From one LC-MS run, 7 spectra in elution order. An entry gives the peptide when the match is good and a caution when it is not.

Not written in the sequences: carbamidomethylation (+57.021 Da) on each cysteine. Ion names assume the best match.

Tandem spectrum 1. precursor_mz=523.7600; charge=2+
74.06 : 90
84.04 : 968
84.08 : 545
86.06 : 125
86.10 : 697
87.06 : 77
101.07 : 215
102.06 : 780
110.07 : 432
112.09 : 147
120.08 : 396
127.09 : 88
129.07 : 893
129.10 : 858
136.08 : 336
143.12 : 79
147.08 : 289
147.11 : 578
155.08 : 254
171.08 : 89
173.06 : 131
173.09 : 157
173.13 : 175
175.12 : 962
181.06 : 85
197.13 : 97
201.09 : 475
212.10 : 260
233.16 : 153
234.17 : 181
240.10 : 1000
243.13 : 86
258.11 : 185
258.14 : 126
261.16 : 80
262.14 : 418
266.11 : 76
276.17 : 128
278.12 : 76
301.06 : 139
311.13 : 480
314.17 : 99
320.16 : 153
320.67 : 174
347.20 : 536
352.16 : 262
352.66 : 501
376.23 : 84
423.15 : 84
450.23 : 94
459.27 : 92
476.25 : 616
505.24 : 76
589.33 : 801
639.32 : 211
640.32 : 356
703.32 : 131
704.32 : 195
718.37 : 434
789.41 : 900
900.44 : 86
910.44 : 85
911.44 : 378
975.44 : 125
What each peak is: y1 = 175.12, y2 = 276.17, y3 = 347.20, y4 = 476.25, y5 = 589.33, y6 = 718.37, y7 = 789.41, b2 = 258.11, y8-NH3 = 900.44, y8-H2O^2 = 450.23, b2-H2O = 240.10, b3-H2O = 311.13, a1 = 102.06, int. AEL = 314.17, T immonium = 74.06, E-H2O immonium = 84.04, L/I immonium = 86.10, Q immonium = 101.07, R-NH3 immonium = 112.09
Peptide candidates:
* EQAELEATR, firm, 99%
Calculated monoisotopic mass: 1045.5040 Da
Error: +1.4 ppm
Intensity explained: 46%
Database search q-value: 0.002

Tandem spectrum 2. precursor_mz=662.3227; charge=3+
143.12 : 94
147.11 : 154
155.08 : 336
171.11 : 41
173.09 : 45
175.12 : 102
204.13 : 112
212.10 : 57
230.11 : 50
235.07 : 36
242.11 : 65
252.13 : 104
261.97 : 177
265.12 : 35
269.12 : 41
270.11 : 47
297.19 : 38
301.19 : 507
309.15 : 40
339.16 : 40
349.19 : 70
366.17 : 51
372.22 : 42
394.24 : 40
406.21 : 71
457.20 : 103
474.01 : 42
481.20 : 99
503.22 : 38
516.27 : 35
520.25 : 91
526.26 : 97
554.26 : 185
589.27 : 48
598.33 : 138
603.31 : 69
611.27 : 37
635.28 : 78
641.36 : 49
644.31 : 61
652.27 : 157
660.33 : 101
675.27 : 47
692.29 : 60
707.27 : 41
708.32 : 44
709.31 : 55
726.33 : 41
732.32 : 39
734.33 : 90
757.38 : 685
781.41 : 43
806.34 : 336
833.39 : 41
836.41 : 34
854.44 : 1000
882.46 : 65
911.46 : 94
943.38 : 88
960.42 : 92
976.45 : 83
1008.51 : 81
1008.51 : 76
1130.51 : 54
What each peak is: y1 = 147.11, y2 = 204.13, y3 = 301.19, y4 = 372.22, y6 = 516.27, y7 = 603.31, y8 = 660.33, y9 = 757.38, y10 = 854.44, y11 = 911.46, y12 = 1008.51, b2 = 171.11, b11 = 976.45, b13 = 1130.51, a2 = 143.12, int. PG = 155.08, int. NP = 212.10, int. PGS = 242.11, int. PGP = 252.13, int. PGN = 269.12, int. GPPG = 309.15, int. PPGS = 339.16, int. PGPP = 349.19, int. PPGN = 366.17, int. PGPPG = 406.21, int. PGSSGA = 457.20, int. PPGNN(deam) = 481.20, int. PGPPGN = 520.25
Peptide candidates:
* GLPGPPGNN(deam)GNPGPPGSSGAPGK via the M+1 peak, fair, 70%
* GLPGPPGN(deam)NGNPGPPGSSGAPGK via the M+1 peak, speculative, 10%
* GLPGPPGNNGN(deam)PGPPGSSGAPGK via the M+1 peak, speculative, 5%

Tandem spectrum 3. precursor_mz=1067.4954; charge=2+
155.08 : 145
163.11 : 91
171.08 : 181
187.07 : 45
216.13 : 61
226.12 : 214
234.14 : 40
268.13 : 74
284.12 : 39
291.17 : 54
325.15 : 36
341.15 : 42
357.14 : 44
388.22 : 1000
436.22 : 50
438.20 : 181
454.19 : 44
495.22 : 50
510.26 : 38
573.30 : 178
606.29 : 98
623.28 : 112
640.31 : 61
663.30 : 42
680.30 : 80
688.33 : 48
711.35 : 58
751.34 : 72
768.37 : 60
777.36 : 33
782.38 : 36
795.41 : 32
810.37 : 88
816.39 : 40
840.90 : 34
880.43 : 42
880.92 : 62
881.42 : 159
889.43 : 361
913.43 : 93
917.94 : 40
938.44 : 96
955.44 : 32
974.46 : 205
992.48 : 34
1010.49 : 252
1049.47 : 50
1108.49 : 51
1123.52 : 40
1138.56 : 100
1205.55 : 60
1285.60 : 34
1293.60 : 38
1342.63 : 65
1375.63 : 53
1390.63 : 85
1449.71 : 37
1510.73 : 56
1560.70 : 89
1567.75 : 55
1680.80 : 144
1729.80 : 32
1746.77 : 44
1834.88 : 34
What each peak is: none made
Peptide candidates: not identified

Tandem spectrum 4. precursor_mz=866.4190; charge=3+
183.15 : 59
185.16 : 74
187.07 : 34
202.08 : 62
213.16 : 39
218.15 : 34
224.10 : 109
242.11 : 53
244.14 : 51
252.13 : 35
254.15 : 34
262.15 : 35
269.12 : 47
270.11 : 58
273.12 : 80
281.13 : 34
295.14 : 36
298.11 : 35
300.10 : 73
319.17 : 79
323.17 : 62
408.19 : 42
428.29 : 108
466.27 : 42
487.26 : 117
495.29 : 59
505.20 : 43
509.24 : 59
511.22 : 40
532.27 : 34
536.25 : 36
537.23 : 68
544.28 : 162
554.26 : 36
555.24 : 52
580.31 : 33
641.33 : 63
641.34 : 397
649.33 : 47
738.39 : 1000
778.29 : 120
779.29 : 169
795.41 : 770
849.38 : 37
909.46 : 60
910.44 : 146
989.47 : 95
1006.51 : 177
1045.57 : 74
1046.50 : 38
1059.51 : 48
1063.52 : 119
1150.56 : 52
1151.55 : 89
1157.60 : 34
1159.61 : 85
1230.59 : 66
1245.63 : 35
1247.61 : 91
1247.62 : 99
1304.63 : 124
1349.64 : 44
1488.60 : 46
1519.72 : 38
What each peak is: y2 = 262.15, y3 = 319.17, y5 = 487.26, y5^2 = 244.14, y6 = 544.28, y7 = 641.34, y8 = 738.39, y9 = 795.41, y10 = 909.46, y11 = 1006.51, y12 = 1063.52, y13 = 1150.56, y14 = 1247.61, y15 = 1304.63, y18 = 1519.72, b2 = 187.07, b6 = 555.24, b16 = 1349.64, y11-NH3 = 989.47, y12-NH3 = 1046.50, y14-NH3 = 1230.59, b6-H2O = 537.23, b10-H2O = 849.38, b12-H2O = 1059.51, int. GPS-H2O = 224.10, int. GPS = 242.11, int. GPP = 252.13, int. GPV = 254.15, int. GPN = 269.12, int. N(deam)GP = 270.11, int. GSAG = 273.12, int. PGPA = 323.17, int. PTGPI = 466.27
Peptide candidates:
* GEN(deam)GPVGPTGPIGSAGPSGPNGPPGPAGSR via the M+1 peak, good, 90%
Calculated monoisotopic mass: 2595.2314 Da
Intensity explained: 69%

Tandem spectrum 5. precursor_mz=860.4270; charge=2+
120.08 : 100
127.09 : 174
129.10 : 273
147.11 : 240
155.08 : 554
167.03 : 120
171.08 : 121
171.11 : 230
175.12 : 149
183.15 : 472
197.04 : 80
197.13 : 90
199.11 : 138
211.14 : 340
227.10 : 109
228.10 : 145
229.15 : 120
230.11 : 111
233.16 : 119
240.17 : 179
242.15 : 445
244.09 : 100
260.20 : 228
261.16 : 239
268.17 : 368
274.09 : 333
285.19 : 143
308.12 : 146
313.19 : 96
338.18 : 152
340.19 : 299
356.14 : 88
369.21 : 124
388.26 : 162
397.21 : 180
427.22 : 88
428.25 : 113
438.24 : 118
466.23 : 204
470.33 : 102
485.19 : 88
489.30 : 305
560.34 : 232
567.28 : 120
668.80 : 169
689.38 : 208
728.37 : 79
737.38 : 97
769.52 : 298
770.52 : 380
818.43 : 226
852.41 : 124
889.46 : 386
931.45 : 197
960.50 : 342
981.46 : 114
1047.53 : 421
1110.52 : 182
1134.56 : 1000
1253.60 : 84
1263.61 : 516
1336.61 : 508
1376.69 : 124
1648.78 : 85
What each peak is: y1 = 147.11, y2 = 260.20, y3 = 388.26, y4 = 489.30, y5 = 560.34, y6 = 689.38, y7 = 818.43, y8 = 889.46, y9 = 960.50, y10 = 1047.53, y11 = 1134.56, y12 = 1263.61, y13 = 1376.69, y14^2 = 737.38, y1-H2O = 129.10, y14-H2O^2 = 728.37, b2-H2O = 171.08, b3-H2O = 228.10, b5-H2O = 438.24, b6-H2O = 567.28, int. SAA = 230.11, int. GPL = 268.17, int. PLE = 340.19, int. TGPL = 369.21, int. GPLE = 397.21, int. PLES = 427.22
Peptide candidates:
* STGPLESSAAEEATQLK via the M+1 peak, firm, 99%
Calculated monoisotopic mass: 1717.8370 Da
Intensity explained: 47%
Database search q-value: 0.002

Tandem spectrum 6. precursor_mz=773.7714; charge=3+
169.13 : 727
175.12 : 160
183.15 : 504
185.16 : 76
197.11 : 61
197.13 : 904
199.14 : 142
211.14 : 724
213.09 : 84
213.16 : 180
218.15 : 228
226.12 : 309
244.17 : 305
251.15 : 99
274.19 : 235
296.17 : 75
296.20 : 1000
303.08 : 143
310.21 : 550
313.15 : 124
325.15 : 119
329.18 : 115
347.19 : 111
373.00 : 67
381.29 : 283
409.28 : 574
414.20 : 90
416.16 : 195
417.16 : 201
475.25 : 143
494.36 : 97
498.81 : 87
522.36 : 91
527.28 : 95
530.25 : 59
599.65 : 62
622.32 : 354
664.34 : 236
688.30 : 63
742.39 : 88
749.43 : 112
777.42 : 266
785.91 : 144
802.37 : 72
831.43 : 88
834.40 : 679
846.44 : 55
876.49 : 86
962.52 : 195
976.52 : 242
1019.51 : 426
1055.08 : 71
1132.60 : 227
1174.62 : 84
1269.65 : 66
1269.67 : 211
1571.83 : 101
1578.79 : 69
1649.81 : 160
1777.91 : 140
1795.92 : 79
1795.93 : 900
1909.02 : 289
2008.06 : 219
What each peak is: y2 = 218.15, y3 = 347.19, y5 = 475.25, y6 = 622.32, y8 = 834.40, y10 = 1019.51, y11 = 1132.60, y12 = 1269.67, y15^2 = 785.91, y17 = 1795.93, y18 = 1909.02, b2 = 211.14, b3 = 310.21, b4 = 409.28, b5 = 522.36, y3-H2O = 329.18, y17-H2O = 1777.91, a2 = 183.15, a4 = 381.29, int. PV-CO = 169.13, int. VL-CO = 185.16, int. PV = 197.13, int. VV = 199.14, int. PD = 213.09, int. VL = 213.16, int. PQ = 226.12, int. LH = 251.15, int. PVV = 296.20, int. PQS = 313.15, int. PQST = 414.20, int. PQSTL = 527.28, int. PQSTLH = 664.34
Peptide candidates:
* LPVVLPQSTLHLGKPDFGAEAK via the M+2 peak, firm, 99%
Calculated monoisotopic mass: 2316.2842 Da
Intensity explained: 73%

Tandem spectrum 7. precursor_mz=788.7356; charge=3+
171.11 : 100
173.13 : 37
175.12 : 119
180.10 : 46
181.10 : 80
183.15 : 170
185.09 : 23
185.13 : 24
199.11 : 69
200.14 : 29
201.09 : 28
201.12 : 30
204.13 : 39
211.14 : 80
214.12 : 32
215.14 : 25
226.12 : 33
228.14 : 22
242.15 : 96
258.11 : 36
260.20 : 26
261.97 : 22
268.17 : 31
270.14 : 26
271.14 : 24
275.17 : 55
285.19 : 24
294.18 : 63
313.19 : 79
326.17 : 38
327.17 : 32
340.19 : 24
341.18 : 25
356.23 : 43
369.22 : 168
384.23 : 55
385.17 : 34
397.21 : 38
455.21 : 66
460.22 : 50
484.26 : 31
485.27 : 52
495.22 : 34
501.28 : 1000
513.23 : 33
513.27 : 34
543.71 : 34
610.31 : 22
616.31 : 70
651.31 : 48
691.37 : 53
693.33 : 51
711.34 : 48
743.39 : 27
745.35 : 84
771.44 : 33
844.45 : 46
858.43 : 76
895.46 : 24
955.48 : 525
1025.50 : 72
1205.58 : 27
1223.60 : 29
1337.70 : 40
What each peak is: y1 = 175.12, y5 = 501.28, y6 = 616.31, y7 = 745.35, y8 = 858.43, y9 = 955.48, y13 = 1337.70, b2 = 171.11, b3 = 242.15, b4 = 313.19, b5 = 384.23, b6 = 513.27, b12 = 1025.50, y5-NH3 = 484.26, b14-H2O = 1205.58, a4 = 285.19, a6 = 485.27, int. PT-H2O = 181.10, int. PL-CO = 183.15, int. LA = 185.13, int. PT = 199.11, int. AE = 201.09, int. PL = 211.14, int. AAA = 214.12, int. TL = 215.14, int. GAP = 226.12, int. PTA = 270.14, int. GAPT = 327.17, int. PLE = 340.19, int. PTAN(deam) = 385.17, int. PLED = 455.21
Peptide candidates:
* GLAAAEPTAN(deam)GAPTLAPLEDPGATR via the M+2 peak, good, 90%
Calculated monoisotopic mass: 2361.1812 Da
Intensity explained: 71%

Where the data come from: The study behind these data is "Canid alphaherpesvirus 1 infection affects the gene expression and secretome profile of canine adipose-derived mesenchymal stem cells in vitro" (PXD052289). Source species: Canis lupus familiaris. Sample details: material: secretome (conditioned medium) of adipose-derived mesenchymal stem cells; medium: DMEM low glucose. Peptides were generated by digestion with trypsin. MS used: Q Exactive Plus.